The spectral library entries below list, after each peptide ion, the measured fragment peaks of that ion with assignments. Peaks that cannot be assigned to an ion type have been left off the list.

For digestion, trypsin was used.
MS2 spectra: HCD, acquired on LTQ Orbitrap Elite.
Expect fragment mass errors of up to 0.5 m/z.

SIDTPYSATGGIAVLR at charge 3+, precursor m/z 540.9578
136.06|0.18 = immonium Y
173.08|1.00 = a2
175.12|0.10 = y1
201.11|0.31 = b2
288.26|0.10 = y2
316.13|0.11 = b3
387.29|0.23 = y3
417.31|0.13 = b4
458.32|0.78 = y4
459.32|0.19 = y4 iso1
571.45|0.13 = y5
594.05|0.50 = y12-H2O^2
602.80|0.20 = y12^2
628.42|0.33 = y6
629.42|0.12 = y6 iso1
685.45|0.72 = y7
686.45|0.30 = y7 iso1
746.36|0.09 = b7-H2O
786.52|0.28 = y8
787.50|0.12 = y8 iso1
857.59|0.12 = y9
944.58|0.14 = y10
945.56|0.08 = y10 iso1
Confidence: 0.99

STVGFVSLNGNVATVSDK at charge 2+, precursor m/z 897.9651
270.18|0.20 = b3-H2O
327.13|0.60 = b4-H2O
345.19|0.19 = b4
349.17|0.45 = y3
448.27|0.23 = y4
464.32|0.24 = a5
474.23|0.31 = b5-H2O
549.29|0.25 = y5
620.34|0.35 = y6
890.53|0.27 = y9
1004.61|0.45 = y10
1005.56|0.30 = y10 iso1
1117.57|0.25 = y11
1118.60|0.13 = y11 iso1
1187.67|0.14 = y12-NH3
1204.65|1.00 = y12
1205.71|0.65 = y12 iso1
1303.78|0.47 = y13
1304.72|0.22 = y13 iso1
1507.83|0.17 = y15
Confidence: 0.99

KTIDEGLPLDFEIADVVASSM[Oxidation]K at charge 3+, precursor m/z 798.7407
468.23|0.54 = y4
539.31|0.56 = y5
574.35|0.26 = y11-H2O^2
587.43|0.24 = b5
638.30|0.70 = y6
639.36|0.22 = y6 iso1
680.07|0.59 = b12^2
736.66|0.25 = b13^2
737.46|0.31 = y7
757.48|1.00 = b7
758.41|0.46 = b7 iso1
819.68|0.26 = y15^2
829.55|0.33 = b15^2
852.54|0.92 = y8
853.44|0.25 = y8 iso1
923.52|0.90 = y9
924.42|0.38 = y9 iso1
967.49|0.24 = b9
1036.67|0.48 = y10
1037.56|0.26 = y10 iso1
1082.62|0.90 = b10
1083.55|0.34 = b10 iso1
1165.53|0.23 = y11
1358.78|0.72 = b12
1359.76|0.25 = b12 iso1
Confidence: 0.99

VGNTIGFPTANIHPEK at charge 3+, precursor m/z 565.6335
157.06|0.08 = b2
187.10|0.12 = y3^2 or b4^2
271.18|0.08 = b3
354.19|0.11 = b4-H2O
372.10|0.10 = b4
373.20|0.32 = y3
374.18|0.08 = y3 iso1
457.23|0.07 = a5
492.33|0.07 = y4-H2O
504.07|1.00 = y9^2
510.29|0.09 = y4
559.95|0.09 = precursor-H2O^3
577.48|0.13 = y10^2
606.02|0.22 = y11^2
662.70|0.08 = y12^2
737.39|0.10 = y6
798.71|0.07 = y15^2
808.53|0.11 = y7
909.51|0.11 = y8
910.47|0.08 = y8 iso1
1006.54|0.40 = y9
1007.61|0.26 = y9 iso1
1210.69|0.10 = y11
Confidence: 0.99

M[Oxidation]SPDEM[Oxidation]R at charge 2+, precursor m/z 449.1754
175.16|0.17 = y1
207.09|0.72 = a2
235.05|0.47 = b2
322.19|0.17 = y2
332.27|0.75 = y5^2 or b3
366.85|0.37 = y6-H2O^2
440.42|0.17 = precursor-H2O^2
451.22|0.25 = y3
566.25|0.24 = y4
663.32|1.00 = y5
664.32|0.24 = y5 iso1
Confidence: 0.99